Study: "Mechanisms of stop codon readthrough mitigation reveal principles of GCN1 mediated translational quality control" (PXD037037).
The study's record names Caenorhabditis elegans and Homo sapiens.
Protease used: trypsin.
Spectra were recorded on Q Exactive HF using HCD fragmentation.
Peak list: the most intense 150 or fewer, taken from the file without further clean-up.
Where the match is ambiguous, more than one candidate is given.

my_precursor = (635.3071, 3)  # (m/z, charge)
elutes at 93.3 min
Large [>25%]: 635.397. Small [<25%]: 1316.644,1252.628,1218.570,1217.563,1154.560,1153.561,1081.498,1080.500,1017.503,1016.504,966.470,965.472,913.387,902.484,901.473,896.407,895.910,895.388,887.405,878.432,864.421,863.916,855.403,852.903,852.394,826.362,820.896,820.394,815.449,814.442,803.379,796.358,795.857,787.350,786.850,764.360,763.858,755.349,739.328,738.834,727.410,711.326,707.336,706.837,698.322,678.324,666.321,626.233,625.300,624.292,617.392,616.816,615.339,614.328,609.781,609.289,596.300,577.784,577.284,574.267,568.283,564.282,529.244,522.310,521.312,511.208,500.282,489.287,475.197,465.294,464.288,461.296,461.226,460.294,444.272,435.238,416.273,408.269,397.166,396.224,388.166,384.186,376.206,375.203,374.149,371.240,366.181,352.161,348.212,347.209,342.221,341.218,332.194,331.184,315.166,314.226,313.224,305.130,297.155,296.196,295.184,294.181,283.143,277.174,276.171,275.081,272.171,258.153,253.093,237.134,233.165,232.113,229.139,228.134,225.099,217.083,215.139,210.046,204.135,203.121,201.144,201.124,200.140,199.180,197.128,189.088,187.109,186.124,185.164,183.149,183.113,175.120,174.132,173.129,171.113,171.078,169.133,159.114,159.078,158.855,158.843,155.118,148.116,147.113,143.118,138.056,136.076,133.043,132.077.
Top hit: LSLNC(cam)VHDSSINELM(ox)R
Estimated probability: 0.99
Next best: nothing close
Modifications: carbamidomethylation on C5 and oxidation on M15; Elemental formula: C77H130N24O28S2; Precursor mass error: +3.5 ppm; Matched intensity: 33%; Bond coverage: 13 of 15; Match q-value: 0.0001; Measured neutral mass: 1902.899 Da; Order not fixed by the main ion series: S10-I11, L14-M15
Matched peaks: 173.129 a2; 1153.561 y10-CH4SO; 201.124 b2; 1016.504 y9-CH4SO; 901.473 y8-CH4SO; 175.120 y1; 863.916 y15-CH4SO²⁺; 895.910 y15²⁺; 1080.500 y9; 678.324 y5; 820.394 y14-CH4SO²⁺; 614.328 y5-CH4SO; 1217.563 y10; 795.857 y13²⁺; 609.289 y10²⁺; 763.858 y13-CH4SO²⁺; 577.284 y10-CH4SO²⁺; 864.421 y15-CH4SO²⁺ iso1; 896.407 y15²⁺ iso1; 965.472 y8; 1154.560 y10-CH4SO iso1; 852.394 y14²⁺; 1017.503 y9-CH4SO iso1; 388.166 int(LNC(cam)); 183.113 b2-H2O; 764.360 y13-CH4SO²⁺ iso1; 435.238 y3; 820.896 y14-CH4SO²⁺ iso1; 1252.628 y11-CH4SO; 706.837 y12-CH4SO²⁺; 296.196 b3-H2O; 1218.570 y10 iso1; 577.784 y10-CH4SO²⁺ iso1; 133.043 immonium C(cam); 814.442 y7-CH4SO; 878.432 y7; 374.149 int(NC(cam)V); 297.155 int(SLN-H2O); 902.484 y8-CH4SO iso1; 371.240 y3-CH4SO; 727.410 y6-CH4SO; 738.834 y12²⁺; 315.166 int(SLN); 887.405 y15-NH3²⁺; 511.208 int(NC(cam)VH); 852.903 y14²⁺ iso1; 475.197 int(SLNC(cam)); 707.336 y12-CH4SO²⁺ iso1; 500.282 y4-CH4SO; 564.282 y4; 796.358 y13²⁺ iso1; 352.161 int(VHD); 966.470 y8 iso1; 787.350 y13-H2O²⁺ iso1; 786.850 y13-H2O²⁺; 1081.498 y9 iso1; 397.166 int(C(cam)VH); 815.449 y7-CH4SO iso1; 305.130 y2-NH3; 174.132 a2 iso1; 1316.644 y11